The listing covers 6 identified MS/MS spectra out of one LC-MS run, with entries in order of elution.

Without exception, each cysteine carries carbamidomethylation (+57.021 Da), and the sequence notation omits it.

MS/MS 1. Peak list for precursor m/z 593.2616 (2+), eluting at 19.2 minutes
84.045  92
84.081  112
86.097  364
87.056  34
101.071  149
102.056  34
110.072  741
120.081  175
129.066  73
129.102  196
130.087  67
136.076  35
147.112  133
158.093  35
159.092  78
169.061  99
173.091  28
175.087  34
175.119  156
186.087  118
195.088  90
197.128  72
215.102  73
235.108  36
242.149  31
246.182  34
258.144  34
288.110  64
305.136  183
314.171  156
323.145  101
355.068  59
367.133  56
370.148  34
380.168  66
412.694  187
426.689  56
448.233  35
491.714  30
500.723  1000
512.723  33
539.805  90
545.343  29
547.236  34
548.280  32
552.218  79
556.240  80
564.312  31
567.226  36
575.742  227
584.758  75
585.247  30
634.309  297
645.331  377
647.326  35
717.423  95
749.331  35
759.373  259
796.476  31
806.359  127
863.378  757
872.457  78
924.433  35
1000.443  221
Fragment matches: 175.119 (y1 +R) | 448.233 (y3 +SW) | 634.309 (y4 +W) | 749.331 (y5 +D) | 806.359 (y6 +G) | 863.378 (y7 +G) | 1000.443 (y8 +H) | 500.723 (y8²⁺) | 186.087 (b2 +GQ) | 323.145 (b3 +H) | 380.168 (b4 +G) | 552.218 (b6 +GD) | 491.714 (y8-H2O²⁺) | 556.240 (y9-NH3²⁺) | 169.061 (b2-NH3) | 305.136 (b3-H2O) | 158.093 (a2) | 195.088 (int HG) | 367.133 (int HGGD) | 84.045 (imm(Q-NH3)) | 101.071 (imm(Q)) | 110.072 (imm(H)) | 159.092 (imm(W))
Best match: GQHGGDWSWR
Probability correct: 99%
Formula: C52H68N18O15
Theoretical neutral mass: 1184.5112 Da
Backbone bonds with an ion: 7 of 9

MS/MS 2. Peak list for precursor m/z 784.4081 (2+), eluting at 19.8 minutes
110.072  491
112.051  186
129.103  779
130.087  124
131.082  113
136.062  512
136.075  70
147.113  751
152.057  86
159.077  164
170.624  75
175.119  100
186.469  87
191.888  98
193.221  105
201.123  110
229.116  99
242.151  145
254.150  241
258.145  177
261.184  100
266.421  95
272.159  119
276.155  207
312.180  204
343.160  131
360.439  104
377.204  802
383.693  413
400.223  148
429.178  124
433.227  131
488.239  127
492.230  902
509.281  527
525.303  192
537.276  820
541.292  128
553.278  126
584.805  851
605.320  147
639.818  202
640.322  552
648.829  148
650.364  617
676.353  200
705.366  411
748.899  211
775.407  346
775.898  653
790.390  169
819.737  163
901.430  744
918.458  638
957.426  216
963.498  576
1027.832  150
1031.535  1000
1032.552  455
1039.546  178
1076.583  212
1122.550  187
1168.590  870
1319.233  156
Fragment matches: 147.113 (y1 +K) | 276.155 (y2 +E) | 377.204 (y3 +T) | 492.230 (y4 +D) | 605.320 (y5 +I) | 676.353 (y6 +A) | 790.390 (y7 +N) | 918.458 (y8 +Q) | 1031.535 (y9 +I) | 1168.590 (y10 +H) | 584.805 (y10²⁺) | 648.829 (y11²⁺ +Q) | 705.366 (y12²⁺ +I) | 748.899 (y13²⁺ +S) | 159.077 (b2 +AS) | 272.159 (b3 +I) | 400.223 (b4 +Q) | 537.276 (b5 +H) | 650.364 (b6 +I) | 963.498 (b9 +QNA) | 1076.583 (b10 +I) | 129.103 (y1-H2O) | 130.087 (y1-NH3) | 258.145 (y2-H2O) | 901.430 (y8-NH3) | 639.818 (y11-H2O²⁺) | 640.322 (y11-NH3²⁺) | 254.150 (b3-H2O) | 131.082 (a2) | 509.281 (a5) | 775.407 (prec-H2O²⁺) | 775.898 (prec-NH3²⁺) | 201.123 (int SI) | 229.116 (int ID) | 242.151 (int IQ) | 110.072 (imm(H))
Best match: ASIQHIQNAIDTEK
Probability correct: 99%
Formula: C66H110N20O24
Theoretical neutral mass: 1566.8002 Da
Backbone bonds with an ion: 13 of 13

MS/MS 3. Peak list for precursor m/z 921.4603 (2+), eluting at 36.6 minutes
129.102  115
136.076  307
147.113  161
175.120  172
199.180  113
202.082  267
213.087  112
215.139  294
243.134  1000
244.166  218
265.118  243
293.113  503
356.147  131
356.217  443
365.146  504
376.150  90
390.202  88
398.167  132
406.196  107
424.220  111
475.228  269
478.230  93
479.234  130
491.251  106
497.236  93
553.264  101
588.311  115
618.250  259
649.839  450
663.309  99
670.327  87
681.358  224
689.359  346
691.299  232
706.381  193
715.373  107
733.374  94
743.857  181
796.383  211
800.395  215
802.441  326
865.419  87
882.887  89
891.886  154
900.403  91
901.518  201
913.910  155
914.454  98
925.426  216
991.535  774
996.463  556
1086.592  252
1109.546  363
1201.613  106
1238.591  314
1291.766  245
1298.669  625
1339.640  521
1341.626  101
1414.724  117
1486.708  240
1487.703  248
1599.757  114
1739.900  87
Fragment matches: 147.113 (y1 +K) | 424.220 (y3 +NY) | 553.264 (y4 +E) | 681.358 (y5 +K) | 796.383 (y6 +D) | 925.426 (y7 +E) | 996.463 (y8 +A) | 1109.546 (y9 +L) | 1238.591 (y10 +E) | 1339.640 (y11 +T) | 670.327 (y11²⁺) | 1486.708 (y12 +F) | 743.857 (y12²⁺) | 800.395 (y13²⁺ +L) | 243.134 (b2 +LE) | 356.217 (b3 +L) | 733.374 (b6 +FTE) | 129.102 (y1-H2O) | 715.373 (b6-H2O) | 215.139 (a2) | 390.202 (int ELF) | 491.251 (int ELFT) | 136.076 (imm(Y)) | 1487.703 (y12+i)
Best match: LELFTELAEDKENYK
Probability correct: 99%
Formula: C83H128N18O29
Theoretical neutral mass: 1840.9095 Da
Backbone bonds with an ion: 12 of 14

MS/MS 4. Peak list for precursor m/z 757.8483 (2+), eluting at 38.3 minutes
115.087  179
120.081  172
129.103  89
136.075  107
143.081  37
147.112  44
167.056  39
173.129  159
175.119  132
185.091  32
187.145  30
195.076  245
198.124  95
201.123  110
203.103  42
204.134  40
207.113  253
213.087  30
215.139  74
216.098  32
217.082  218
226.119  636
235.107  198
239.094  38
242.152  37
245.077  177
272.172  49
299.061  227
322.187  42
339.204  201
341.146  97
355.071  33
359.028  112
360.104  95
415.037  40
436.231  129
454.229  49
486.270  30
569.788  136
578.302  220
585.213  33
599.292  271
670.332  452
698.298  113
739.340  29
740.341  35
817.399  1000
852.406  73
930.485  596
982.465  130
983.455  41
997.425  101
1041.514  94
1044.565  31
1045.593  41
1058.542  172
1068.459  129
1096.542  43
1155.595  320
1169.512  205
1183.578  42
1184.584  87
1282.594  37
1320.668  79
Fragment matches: 175.119 (y1 +R) | 322.187 (y2 +F) | 436.231 (y3 +N) | 599.292 (y4 +Y) | 670.332 (y5 +A) | 817.399 (y6 +F) | 930.485 (y7 +L) | 1058.542 (y8 +Q) | 1155.595 (y9 +P) | 578.302 (y9²⁺) | 245.077 (b2 +DE) | 360.104 (b3 +D) | 585.213 (b5 +PQ) | 698.298 (b6 +L) | 1041.514 (y8-NH3) | 569.788 (y9-NH3²⁺) | 217.082 (a2) | 185.091 (int DP-CO) | 198.124 (int PQ-CO) | 207.113 (int AY-CO) | 213.087 (int DP) | 226.119 (int PQ) | 235.107 (int AY) | 242.152 (int QL) | 339.204 (int PQL) | 341.146 (int DPQ) | 454.229 (int DPQL) | 486.270 (int PQLF) | 120.081 (imm(F)) | 136.075 (imm(Y))
Best match: DEDPQLFAYNFR
Probability correct: 99%
Formula: C69H95N17O22
Theoretical neutral mass: 1513.6838 Da
Backbone bonds with an ion: 10 of 11

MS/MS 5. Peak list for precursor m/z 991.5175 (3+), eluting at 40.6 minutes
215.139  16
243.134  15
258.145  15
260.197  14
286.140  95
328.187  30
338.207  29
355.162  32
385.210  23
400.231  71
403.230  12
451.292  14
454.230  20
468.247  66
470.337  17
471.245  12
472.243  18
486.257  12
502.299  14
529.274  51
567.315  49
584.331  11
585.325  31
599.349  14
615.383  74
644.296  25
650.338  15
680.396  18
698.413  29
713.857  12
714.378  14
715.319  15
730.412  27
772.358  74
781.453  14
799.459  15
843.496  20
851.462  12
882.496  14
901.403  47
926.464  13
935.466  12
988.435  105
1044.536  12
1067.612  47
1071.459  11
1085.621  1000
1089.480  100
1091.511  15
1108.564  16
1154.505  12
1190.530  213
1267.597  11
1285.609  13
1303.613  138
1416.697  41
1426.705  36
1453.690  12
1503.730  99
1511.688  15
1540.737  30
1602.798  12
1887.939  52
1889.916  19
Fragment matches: 400.231 (y3 +PQR) | 529.274 (y4 +E) | 644.296 (y5 +D) | 772.358 (y7 +GA) | 901.403 (y8 +E) | 988.435 (y9 +S) | 1089.480 (y10 +T) | 1190.530 (y11 +T) | 1303.613 (y12 +L) | 1416.697 (y13 +L) | 1503.730 (y14 +S) | 1602.798 (y15 +V) | 1887.939 (y18 +DGL) | 1085.621 (b10) | 1285.609 (y12-H2O) | 935.466 (y18-H2O²⁺) | 1067.612 (b10-H2O) | 215.139 (int LT) | 286.140 (int DGL) | 355.162 (int EPQ) | 385.210 (int DGLV)
Best match: M(+15.99)TVLVGSPRKDGLVSLLTTSEGADEPQR
Probability correct: 90%
Formula: C125H214N36O45S
Theoretical neutral mass: 2971.5285 Da
Backbone bonds with an ion: 13 of 27

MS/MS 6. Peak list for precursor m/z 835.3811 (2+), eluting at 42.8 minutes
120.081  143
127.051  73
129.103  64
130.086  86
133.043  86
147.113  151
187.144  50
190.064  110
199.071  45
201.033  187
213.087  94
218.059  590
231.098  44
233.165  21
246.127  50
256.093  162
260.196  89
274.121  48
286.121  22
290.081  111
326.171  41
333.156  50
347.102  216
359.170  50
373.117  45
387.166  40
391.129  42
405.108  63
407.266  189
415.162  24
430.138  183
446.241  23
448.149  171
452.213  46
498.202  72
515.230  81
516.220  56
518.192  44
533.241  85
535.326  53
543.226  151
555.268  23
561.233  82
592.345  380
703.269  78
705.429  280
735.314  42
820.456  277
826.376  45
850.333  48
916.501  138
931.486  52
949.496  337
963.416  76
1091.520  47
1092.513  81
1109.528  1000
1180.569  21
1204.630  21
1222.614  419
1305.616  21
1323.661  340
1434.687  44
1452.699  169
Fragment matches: 147.113 (y1 +K) | 260.196 (y2 +I) | 407.266 (y3 +F) | 535.326 (y4 +Q) | 592.345 (y5 +G) | 705.429 (y6 +L) | 820.456 (y7 +D) | 949.496 (y8 +E) | 1109.528 (y9 +C) | 555.268 (y9²⁺) | 1222.614 (y10 +L) | 1323.661 (y11 +T) | 1452.699 (y12 +E) | 218.059 (b2 +GC) | 347.102 (b3 +E) | 448.149 (b4 +T) | 561.233 (b5 +L) | 129.103 (y1-H2O) | 130.086 (y1-NH3) | 931.486 (y8-H2O) | 1091.520 (y9-H2O) | 1092.513 (y9-NH3) | 1434.687 (y12-H2O) | 430.138 (b4-H2O) | 543.226 (b5-H2O) | 190.064 (a2) | 533.241 (a5) | 826.376 (prec-H2O²⁺) | 213.087 (int ET-H2O) | 231.098 (int ET) | 246.127 (int LC-CO) | 274.121 (int LC) | 290.081 (int CE) | 333.156 (int GQF) | 373.117 (int CET-H2O) | 391.129 (int CET) | 405.108 (int CED) | 446.241 (int LGQF) | 518.192 (int LCED) | 120.081 (imm(F)) | 133.043 (imm(C(cam)))
Best match: GCETLCEDLGQFIK
Probability correct: 99%
Formula: C70H112N18O25S2
Theoretical neutral mass: 1668.7487 Da
Backbone bonds with an ion: 12 of 13

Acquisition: The biological material was derived from Homo sapiens. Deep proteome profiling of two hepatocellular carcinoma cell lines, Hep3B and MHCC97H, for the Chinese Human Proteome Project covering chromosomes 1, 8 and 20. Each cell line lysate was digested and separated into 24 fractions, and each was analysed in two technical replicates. Sample details: run type: fraction series; strain: Hep3B; material: cells; health: hepatocellular carcinoma; method: Q Exactive, data-dependent LC-MS/MS; fraction: fraction 3. Peptide fragmentation: HCD.